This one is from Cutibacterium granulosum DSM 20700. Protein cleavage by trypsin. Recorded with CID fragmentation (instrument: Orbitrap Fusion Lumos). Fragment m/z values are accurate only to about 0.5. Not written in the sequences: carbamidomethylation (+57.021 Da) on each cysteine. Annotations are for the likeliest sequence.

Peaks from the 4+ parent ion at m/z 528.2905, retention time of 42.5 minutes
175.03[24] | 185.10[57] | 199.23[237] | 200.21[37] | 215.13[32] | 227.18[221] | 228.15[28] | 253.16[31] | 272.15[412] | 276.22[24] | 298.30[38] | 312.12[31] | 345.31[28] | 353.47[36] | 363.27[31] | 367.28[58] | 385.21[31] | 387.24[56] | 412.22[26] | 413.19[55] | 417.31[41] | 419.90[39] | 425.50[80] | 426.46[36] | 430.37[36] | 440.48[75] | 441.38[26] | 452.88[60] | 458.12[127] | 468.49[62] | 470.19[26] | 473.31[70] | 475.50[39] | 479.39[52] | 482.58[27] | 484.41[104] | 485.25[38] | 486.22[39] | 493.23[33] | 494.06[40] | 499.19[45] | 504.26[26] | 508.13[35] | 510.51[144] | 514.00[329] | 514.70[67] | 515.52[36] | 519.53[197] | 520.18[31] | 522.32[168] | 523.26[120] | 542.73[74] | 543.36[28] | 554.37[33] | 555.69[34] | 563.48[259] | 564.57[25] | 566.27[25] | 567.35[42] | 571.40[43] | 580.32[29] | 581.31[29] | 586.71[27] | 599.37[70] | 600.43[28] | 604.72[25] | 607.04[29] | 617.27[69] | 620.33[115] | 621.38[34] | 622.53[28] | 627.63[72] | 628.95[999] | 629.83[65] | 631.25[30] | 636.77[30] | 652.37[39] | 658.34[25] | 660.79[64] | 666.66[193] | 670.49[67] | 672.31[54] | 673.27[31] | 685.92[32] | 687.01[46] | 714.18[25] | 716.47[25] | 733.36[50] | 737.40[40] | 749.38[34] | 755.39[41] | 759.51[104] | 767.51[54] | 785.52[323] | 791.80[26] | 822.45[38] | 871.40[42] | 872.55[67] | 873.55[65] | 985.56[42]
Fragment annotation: {"y1 +R": 175.03, "y2 +P": 272.15, "y5 +HTG": 567.35, "y9++": 514.00, "y10++ +V": 563.48, "y17+++": 628.95, "y18+++ +L": 666.66, "b2 +IL": 227.18, "b4 +TR": 484.41, "b5 +P": 581.31, "b7 +SS": 755.39, "b9 +TE": 985.56, "a2": 199.23, "b4 M+1": 485.25}
Top hit: ILTRPSSTEVFQALHTGPR
Match confidence: 99%
Not ruled out: none
Modified residues: none
Molecular formula: C93H152N28O28
Backbone bonds with an ion: 10 of 18
Protein match: ABC transporter domain-containing protein (H641_07467, U1F9S2)
Location: 222-240
Measured neutral mass: 2109.133 Da
Order not fixed by the main ion series: T3-R4, T8-E9, F11-L14, H15-G17